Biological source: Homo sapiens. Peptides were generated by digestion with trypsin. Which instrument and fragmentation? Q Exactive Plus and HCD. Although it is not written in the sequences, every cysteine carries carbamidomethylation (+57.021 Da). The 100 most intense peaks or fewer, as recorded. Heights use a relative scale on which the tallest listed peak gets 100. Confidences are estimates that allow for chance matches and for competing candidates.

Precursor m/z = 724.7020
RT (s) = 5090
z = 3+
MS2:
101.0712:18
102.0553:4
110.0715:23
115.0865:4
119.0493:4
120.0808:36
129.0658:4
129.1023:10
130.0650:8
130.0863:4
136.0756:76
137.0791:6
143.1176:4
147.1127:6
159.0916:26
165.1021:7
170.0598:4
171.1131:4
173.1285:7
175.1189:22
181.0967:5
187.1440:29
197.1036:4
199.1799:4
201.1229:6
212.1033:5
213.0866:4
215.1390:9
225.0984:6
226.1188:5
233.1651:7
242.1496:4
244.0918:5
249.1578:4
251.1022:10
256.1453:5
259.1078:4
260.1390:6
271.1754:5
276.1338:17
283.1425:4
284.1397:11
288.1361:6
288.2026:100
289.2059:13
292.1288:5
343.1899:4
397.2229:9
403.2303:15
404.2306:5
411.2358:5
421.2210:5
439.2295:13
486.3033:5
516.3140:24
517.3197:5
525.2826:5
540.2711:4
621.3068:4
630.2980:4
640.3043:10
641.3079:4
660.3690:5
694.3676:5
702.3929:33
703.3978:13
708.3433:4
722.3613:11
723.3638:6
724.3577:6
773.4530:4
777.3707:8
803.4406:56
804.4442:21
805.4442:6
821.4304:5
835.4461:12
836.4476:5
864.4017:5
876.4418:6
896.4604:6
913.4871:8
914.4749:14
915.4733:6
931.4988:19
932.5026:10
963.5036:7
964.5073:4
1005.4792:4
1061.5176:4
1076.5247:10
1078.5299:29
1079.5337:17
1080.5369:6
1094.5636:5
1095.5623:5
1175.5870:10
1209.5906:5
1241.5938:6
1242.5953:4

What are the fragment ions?
175.1189 is y(1); 288.2026 is y(2); 403.2303 is y(3); 516.3140 is y(4); 702.3929 is y(5); 803.4406 is y(6); 931.4988 is y(7); 1094.5636 is y(8); 1209.5906 is y(9); 215.1390 is b(2); 439.2295 is b(4); 722.3613 is b(6); 835.4461 is b(7); 963.5036 is b(8); 1078.5299 is b(9); 1241.5938 is b(10); 621.3068 is b(10)^2; 271.1754 is y(2)-17; 343.1899 is y(5)-17^2; 913.4871 is y(7)-18; 914.4749 is y(7)-17; 421.2210 is b(4)-18; 187.1440 is a(2); 411.2358 is a(4); 694.3676 is a(6); 173.1285 is int LS-28; 197.1036 is int SH-28; 201.1229 is int LS; 225.0984 is int SH; 242.1496 is int LQ; 244.0918 is int QD; 256.1453 is int PW-28; 260.1390 is int TW-28; 284.1397 is int PW; 288.1361 is int TW; 292.1288 is int YQ; 397.2229 is int PWL; 525.2826 is int PWLQ; 640.3043 is int PWLQD; 101.0712 is Imm-Q; 110.0715 is Imm-H; 136.0756 is Imm-Y; 159.0916 is Imm-W; 137.0791 is Imm-Y 13C; 289.2059 is y(2) 13C; 404.2306 is y(3) 13C; 517.3197 is y(4) 13C; 641.3079 is int PWLQD 13C; 703.3978 is y(5) 13C; 723.3638 is b(6) 13C; 804.4442 is y(6) 13C; 805.4442 is y(6) 13C2; 836.4476 is b(7) 13C; 915.4733 is y(7)-17 13C; 932.5026 is y(7) 13C; 964.5073 is b(8) 13C; 1079.5337 is b(9) 13C; 1080.5369 is b(9) 13C2; 1095.5623 is y(8) 13C; 1242.5953 is b(10) 13C

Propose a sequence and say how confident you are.
TLSHPWLQDYQTWLDLR [0.99]

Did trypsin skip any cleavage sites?
Count: 0.

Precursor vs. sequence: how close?
Computed m/z 724.7006, giving +1.9 ppm error.

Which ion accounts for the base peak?
m/z 288.2026 is y(2): the last 2 residues (LR), charge 1+.

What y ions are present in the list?
y1, y2, y3, y4, y5, y6, y7, y8 and y9.